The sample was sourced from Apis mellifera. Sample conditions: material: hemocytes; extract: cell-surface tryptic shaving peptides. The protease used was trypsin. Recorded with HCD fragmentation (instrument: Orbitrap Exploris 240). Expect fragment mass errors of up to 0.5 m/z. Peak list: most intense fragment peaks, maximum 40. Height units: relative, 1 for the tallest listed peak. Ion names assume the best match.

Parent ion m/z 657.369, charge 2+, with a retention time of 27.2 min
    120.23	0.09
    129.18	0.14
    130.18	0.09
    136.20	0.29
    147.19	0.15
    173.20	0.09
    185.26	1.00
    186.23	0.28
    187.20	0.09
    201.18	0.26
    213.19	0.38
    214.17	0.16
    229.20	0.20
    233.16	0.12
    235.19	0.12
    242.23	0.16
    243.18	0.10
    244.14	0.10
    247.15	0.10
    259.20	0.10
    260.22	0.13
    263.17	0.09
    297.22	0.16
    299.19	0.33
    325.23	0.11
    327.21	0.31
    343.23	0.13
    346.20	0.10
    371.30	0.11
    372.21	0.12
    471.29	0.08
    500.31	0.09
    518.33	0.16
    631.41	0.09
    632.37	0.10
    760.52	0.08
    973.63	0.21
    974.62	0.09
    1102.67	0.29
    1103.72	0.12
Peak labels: a2 185.26, b2 213.19, y4 518.33, y2-18 242.23, y1 147.19, y1-18 129.18, y2 260.22, y3-17 372.21, a4 or y3-18 371.30, y4-18 500.31, y5 631.41
Top candidate: IVEGGVQIEELK, probability 0.90
Modified residues: none
Chemical formula: C58H100N14O20
Backbone bonds with an ion: 5 of 11
From protein: peptidylprolyl isomerase (LOC725976, A0A7M7INY7)
Position in protein: 246-257
Species: Apis mellifera
Observed mass: 1312.723 Da
Order taken from the database: I1-V2, E3-Q7